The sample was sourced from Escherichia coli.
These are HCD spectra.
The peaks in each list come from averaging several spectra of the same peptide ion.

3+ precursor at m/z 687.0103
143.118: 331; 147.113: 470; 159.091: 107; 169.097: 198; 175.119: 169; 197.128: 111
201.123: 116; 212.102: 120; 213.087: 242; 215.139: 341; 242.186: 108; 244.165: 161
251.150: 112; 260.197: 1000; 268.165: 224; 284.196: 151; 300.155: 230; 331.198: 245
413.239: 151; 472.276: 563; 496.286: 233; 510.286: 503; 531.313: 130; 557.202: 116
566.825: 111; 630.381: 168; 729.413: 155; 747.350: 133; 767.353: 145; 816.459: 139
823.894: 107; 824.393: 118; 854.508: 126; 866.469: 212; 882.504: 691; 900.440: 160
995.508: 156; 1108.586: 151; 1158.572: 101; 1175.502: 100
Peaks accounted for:
y1 147.113
y2 260.197
y4 472.276
y7 729.413
y8 866.469
y9 995.508
y10 1158.572
y13^2 767.353
y14^2 823.894
b3 284.196
b4 413.239
y2-H2O 242.186
a2 143.118
int. LT-H2O 197.128
int. PD 213.087
int. LT 215.139
int. GLP 268.165
int. GIE 300.155
y14^2+i 824.393
Matches: {"LGIELTNC[Carbamidomethyl]YEHSGLPDIK": "99%"}
PTMs: carbamidomethylation on C8; Calculated mass: 2058.0092 Da; Share of listed intensity explained: 55%; Bonds covered: 10 of 17; From protein: HTH-type transcriptional regulator EbgR (ebgR, P06846)